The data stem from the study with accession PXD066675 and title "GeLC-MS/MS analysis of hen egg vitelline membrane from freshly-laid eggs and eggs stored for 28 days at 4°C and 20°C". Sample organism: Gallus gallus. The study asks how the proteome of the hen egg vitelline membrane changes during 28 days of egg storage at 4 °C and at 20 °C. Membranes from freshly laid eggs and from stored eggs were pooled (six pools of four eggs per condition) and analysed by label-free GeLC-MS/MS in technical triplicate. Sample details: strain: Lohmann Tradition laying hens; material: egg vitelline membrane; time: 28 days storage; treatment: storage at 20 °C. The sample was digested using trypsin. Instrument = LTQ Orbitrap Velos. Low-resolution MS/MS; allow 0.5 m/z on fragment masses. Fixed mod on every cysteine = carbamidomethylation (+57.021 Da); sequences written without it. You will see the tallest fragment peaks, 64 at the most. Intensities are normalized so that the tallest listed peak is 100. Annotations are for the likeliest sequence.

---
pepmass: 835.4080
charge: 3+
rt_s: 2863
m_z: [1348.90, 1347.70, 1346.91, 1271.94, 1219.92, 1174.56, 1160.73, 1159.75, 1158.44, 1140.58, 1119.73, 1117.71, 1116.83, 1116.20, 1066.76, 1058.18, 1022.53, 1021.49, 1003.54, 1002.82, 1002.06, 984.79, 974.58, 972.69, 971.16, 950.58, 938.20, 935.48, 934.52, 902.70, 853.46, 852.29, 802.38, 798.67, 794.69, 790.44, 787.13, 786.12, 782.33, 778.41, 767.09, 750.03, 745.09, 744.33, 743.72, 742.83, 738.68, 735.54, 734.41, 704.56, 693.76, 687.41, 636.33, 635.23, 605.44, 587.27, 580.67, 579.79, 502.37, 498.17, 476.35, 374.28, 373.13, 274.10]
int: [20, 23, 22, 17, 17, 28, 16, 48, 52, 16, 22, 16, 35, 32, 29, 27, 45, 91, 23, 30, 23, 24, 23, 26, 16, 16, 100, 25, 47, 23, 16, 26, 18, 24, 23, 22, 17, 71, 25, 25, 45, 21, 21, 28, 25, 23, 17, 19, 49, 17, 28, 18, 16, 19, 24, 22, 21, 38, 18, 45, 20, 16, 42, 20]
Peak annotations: b2 274.10, b3 373.13, y5 476.35, b4 502.37, y11(2+) 579.79, y6-H2O 587.27, y6 605.44, b6 687.41, y13(2+) 693.76, y7 734.41, y7+i 735.54, b13(2+) or b20-H2O(3+) 742.83, y14(2+) 767.09, y22(3+) 782.33, b14(2+) 786.12, b7 or y15(2+) 802.38, y16(2+) 852.29, y9 934.52, y9+i 935.48, y18(2+) 938.20, b17(2+) 950.58, b9 972.69, y19(2+) 1002.06, y10-H2O 1003.54, y10 1021.49, y10+i 1022.53, y20(2+) 1066.76, y21(2+) 1116.20, b10 1119.73, y11 1158.44
Peptide candidates:
1. CLVEKGDVAFVQHSTVEENTGGK - very strong, 99%
Calculated monoisotopic mass: 2503.2013 Da
Cleavages seen: 15 of 22
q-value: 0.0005
Source protein: Ovotransferrin (TF, A0A8V0ZZF1)
Residues: 546-568
Species: Gallus gallus